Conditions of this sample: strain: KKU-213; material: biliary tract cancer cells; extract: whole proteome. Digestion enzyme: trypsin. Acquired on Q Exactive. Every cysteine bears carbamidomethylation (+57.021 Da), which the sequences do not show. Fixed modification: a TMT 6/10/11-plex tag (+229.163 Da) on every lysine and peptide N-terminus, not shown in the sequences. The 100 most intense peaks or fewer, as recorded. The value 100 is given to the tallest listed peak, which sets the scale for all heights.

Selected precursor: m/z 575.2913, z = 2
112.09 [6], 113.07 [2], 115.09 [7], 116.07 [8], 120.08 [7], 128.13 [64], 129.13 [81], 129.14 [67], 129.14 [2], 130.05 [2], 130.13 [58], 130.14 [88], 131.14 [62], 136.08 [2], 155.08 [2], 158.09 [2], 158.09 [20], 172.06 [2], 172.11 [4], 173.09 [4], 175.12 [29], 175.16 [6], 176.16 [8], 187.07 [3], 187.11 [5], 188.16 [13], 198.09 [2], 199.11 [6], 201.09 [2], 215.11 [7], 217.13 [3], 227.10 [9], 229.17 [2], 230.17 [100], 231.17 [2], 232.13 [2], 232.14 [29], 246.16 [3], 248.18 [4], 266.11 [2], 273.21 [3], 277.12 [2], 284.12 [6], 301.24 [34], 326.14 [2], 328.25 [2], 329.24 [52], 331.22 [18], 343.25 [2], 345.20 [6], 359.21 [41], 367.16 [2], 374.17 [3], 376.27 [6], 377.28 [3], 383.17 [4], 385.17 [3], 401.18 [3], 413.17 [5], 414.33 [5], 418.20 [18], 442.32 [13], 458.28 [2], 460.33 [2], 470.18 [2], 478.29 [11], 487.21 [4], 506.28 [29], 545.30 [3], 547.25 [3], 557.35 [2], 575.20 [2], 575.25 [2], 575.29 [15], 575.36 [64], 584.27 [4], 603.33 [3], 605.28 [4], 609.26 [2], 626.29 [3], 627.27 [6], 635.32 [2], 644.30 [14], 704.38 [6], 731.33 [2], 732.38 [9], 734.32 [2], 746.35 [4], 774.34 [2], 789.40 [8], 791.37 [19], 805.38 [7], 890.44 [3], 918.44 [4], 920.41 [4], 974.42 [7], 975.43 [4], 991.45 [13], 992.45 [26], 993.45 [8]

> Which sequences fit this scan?
EFPEGEGR
Confidence: confident

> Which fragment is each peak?
230.17 intact tag; 130.14 reporter ion; 129.13 reporter ion; 129.14 reporter ion; 128.13 reporter ion; 131.14 reporter ion; 130.13 reporter ion; 359.21 b1; 506.28 b2; 175.12 y1; 232.14 y2; 158.09 y1-NH3; 791.37 y7; 331.22 a1; 418.20 y4; 575.29 prec++; 644.30 y6; 478.29 a2; 732.38 b4; 789.40 b5; 215.11 y2-NH3; 120.08 F immonium; 627.27 y6-NH3; 112.09 R-NH3 immonium; 704.38 a4; 284.12 int. PEG; 413.17 int. PEGE; 918.44 b6; 401.18 y4-NH3; 603.33 b3; 547.25 y5; 890.44 a6; 374.17 int. FPE; 626.29 y6-H2O; 774.34 y7-NH3; 231.17 intact tag iso1; 129.14 reporter ion; 470.18 int. PEGEG; 266.11 int. PEG-H2O